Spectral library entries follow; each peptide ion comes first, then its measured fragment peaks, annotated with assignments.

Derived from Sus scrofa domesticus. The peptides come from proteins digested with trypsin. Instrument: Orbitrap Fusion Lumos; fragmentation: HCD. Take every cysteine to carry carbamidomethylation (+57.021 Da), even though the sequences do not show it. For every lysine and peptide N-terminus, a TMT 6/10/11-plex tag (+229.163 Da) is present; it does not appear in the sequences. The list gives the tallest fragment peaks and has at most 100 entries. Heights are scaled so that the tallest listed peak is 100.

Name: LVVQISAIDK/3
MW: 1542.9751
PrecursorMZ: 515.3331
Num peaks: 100
110.071 3
120.081 4
136.075 3
157.133 4
158.092 2
159.076 2 int. SA
173.149 2
175.119 6
175.156 2
176.159 3
183.112 5 int. IS-H2O
188.159 3
197.128 6
201.123 3 int. IS
225.123 2
228.134 3 int. VQ
229.166 2
230.170 65 tag ion
230.177 4
237.123 2
248.180 2
254.150 2
271.199 2
273.212 4
287.191 2
293.160 2
294.144 3
301.207 15
301.243 6
311.171 4
312.155 2
313.243 1
315.259 19 a1
329.238 12
335.228 2
342.251 2
342.270 2
343.254 62 b1
345.197 2
372.281 1
375.273 2
376.276 56 y1
386.260 3
386.296 7
388.230 4
399.286 2
400.276 16
400.312 5
402.219 10
414.291 24
414.328 8 a2
416.234 2
416.307 10
426.291 8
428.307 2
441.320 4
441.340 1
442.323 94 b2
443.320 10
444.302 59
469.334 1
471.313 10
471.350 2
487.308 6
487.344 20
490.300 3
491.303 71 y2
497.329 6
503.258 2
513.396 8 a3
521.292 3
540.388 3
541.391 100 b3
549.287 7
558.418 18
573.344 3
574.348 4
603.385 1
604.387 33 y3
634.376 2
641.454 13 a4
662.371 3
666.320 2
668.447 3
669.449 90 b4
675.424 20 y4
686.429 2
687.432 4
737.512 1
744.445 2 y5-H2O
754.538 2 a5
762.456 21 y5
767.368 2
768.370 2
782.533 8 b5
834.529 1
851.555 11 b6-H2O
869.565 7 b6
875.539 3 y6
922.591 3 b7-H2O
Confidence: 0.99